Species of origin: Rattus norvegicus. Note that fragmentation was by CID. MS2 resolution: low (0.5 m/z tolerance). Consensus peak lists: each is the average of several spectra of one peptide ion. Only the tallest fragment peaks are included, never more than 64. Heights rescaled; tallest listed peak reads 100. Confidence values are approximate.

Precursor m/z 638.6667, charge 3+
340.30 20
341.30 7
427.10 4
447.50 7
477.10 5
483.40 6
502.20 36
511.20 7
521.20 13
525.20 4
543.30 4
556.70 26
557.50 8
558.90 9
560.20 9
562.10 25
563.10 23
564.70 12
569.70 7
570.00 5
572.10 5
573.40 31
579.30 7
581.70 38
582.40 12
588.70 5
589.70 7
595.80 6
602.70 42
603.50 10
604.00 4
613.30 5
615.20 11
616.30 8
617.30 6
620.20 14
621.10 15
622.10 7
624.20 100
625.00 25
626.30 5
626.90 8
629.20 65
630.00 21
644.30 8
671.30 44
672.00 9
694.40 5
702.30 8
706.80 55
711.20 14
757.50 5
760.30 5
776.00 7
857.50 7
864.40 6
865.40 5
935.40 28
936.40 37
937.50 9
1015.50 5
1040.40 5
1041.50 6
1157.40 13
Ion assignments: {"y(4)": 502.20, "y(5)": 573.40, "y(6)": 644.30, "y(7)": 757.50, "y(10)²⁺": 558.90, "y(11)²⁺": 602.70, "y(13)²⁺": 702.30, "b(5)": 511.20, "b(7)": 711.20, "b(11)": 1157.40, "b(11)²⁺": 579.30, "b(13)²⁺": 671.30, "b(14)²⁺": 706.80, "y(6)-H2O": 626.30, "b(12)-H2O²⁺": 626.90}
Peptide: VAVQLEASPDFLAAPEEK
How sure: 90%
Mods: none; Molecular formula: C86H136N20O29; Calculated mass: 1912.9782 Da; Matched intensity: 30%; Bond coverage: 7 of 17; Taxon: Rattus norvegicus